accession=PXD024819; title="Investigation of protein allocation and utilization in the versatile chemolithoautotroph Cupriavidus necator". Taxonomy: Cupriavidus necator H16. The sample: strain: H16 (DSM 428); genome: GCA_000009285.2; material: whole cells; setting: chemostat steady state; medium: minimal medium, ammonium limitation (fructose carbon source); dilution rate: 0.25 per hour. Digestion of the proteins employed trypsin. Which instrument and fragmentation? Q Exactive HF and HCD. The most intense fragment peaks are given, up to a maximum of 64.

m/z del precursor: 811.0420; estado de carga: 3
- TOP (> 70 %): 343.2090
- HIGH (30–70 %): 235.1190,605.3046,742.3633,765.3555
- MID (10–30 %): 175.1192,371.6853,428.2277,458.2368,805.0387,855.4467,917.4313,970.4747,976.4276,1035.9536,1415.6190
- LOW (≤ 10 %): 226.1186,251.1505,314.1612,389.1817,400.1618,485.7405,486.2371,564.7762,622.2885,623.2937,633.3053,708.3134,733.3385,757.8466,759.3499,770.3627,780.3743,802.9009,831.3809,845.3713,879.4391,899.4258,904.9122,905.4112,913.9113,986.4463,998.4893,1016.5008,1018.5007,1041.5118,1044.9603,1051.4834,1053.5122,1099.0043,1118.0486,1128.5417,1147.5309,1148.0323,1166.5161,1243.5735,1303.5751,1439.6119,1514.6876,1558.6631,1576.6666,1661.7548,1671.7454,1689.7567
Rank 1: HPPQYFFVGDDSADLHFDPAR
Probability correct: 0.99
Runners-up: nothing close
Modifications: none | Elemental formula: C112H151N29O33 | Precursor error: +0.5 ppm | Intensity explained: 88% | Bonds covered: 17 of 20 | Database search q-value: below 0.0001 | Protein match: Carbohydrate kinase (frcK, Q0K134) | Location: 93-113 | Observed mass: 2430.104 Da
Assignments:
mz,ion
175.1192,y1
226.1186,int(PQ)
235.1190,b2
251.1505,int(LH)
314.1612,b3-H2O
343.2090,y3
371.6853,y6 2+
389.1817,int(PQY)
400.1618,int(HFD)
428.2277,y7 2+
458.2368,y4
485.7405,y8 2+
486.2371,int(PPQY)
564.7762,y10 2+
605.3046,y5
622.2885,y11 2+
623.2937,b5
633.3053,int(PPQYF)
708.3134,y13 2+
742.3633,y6
757.8466,y14 2+
765.3555,y20 3+
770.3627,b6
780.3743,int(PPQYFF)
805.0387,precursor-H2O 3+
831.3809,y15 2+
855.4467,y7
899.4258,b7-H2O
904.9122,y16 2+
905.4112,y16 2+ isotope
913.9113,b16 2+
917.4313,b7
970.4747,y8
986.4463,y17 2+
998.4893,b8-H2O
1016.5008,b8
1035.9536,b18-H2O 2+
1041.5118,y9
1044.9603,b18 2+
1099.0043,y19 2+
1128.5417,y10
1147.5309,y20 2+
1148.0323,y20 2+ isotope
1243.5735,y11
1303.5751,b11
1415.6190,y13
1514.6876,y14
1558.6631,b14-H2O
1576.6666,b14
1661.7548,y15
1671.7454,b15-H2O
1689.7567,b15